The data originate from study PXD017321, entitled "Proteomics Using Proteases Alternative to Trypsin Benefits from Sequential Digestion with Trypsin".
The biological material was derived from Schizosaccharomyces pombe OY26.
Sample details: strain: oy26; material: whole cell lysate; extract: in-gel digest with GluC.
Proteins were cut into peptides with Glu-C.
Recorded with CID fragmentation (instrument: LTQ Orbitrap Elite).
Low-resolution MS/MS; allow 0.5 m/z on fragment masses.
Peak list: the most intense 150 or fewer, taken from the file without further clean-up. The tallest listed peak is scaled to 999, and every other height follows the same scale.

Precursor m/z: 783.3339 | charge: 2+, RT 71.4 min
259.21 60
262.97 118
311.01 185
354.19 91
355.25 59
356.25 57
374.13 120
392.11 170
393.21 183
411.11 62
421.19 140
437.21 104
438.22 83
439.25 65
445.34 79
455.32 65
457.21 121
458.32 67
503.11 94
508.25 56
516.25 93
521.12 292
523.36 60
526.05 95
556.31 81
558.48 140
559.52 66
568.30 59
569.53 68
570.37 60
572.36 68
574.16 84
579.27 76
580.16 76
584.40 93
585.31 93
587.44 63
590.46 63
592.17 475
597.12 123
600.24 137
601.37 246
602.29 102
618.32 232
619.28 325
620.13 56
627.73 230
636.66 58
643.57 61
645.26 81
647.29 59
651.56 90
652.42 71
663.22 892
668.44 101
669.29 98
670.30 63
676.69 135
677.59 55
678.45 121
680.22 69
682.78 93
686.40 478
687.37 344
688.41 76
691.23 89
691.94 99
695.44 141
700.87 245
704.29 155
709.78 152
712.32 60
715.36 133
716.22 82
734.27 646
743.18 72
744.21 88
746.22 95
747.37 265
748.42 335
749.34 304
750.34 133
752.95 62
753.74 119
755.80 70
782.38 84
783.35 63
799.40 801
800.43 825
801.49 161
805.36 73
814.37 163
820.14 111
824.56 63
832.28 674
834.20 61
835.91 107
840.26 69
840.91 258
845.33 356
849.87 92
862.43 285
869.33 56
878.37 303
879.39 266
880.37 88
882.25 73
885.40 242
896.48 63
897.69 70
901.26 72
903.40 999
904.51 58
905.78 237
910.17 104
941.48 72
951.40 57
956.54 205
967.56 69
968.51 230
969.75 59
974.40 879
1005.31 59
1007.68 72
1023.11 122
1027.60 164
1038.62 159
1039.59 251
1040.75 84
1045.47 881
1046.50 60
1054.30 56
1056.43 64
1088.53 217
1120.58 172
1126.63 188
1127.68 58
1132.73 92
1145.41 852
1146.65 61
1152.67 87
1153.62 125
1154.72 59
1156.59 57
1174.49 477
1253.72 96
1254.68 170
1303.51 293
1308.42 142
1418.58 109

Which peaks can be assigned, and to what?
  262.97 y2
  392.11 y3
  521.12 y4
  592.17 y5
  663.22 y6
  734.27 y7
  805.36 y8
  862.43 y9
  1088.53 y11
  1145.41 y12
  1308.42 y13
  421.19 b4
  704.29 b7
  832.28 b9
  903.40 b10
  974.40 b11
  1045.47 b12
  1174.49 b13
  1303.51 b14
  1418.58 b15
  374.13 y3-H2O
  503.11 y4-H2O
  574.16 y5-H2O
  814.37 b9-H2O
  885.40 b10-H2O
  393.21 a4
  904.51 b10 13C
  1046.50 b12 13C

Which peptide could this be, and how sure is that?
VSAYGPEGAAAAEEDE, probability 0.99

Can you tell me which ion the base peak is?
The peak at m/z 903.40 is the ion b10, which here means the first 10 residues (VSAYGPEGAA), charge 1+.

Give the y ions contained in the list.
y2, y3, y4, y5, y6, y7, y8, y9, y11, y12 and y13.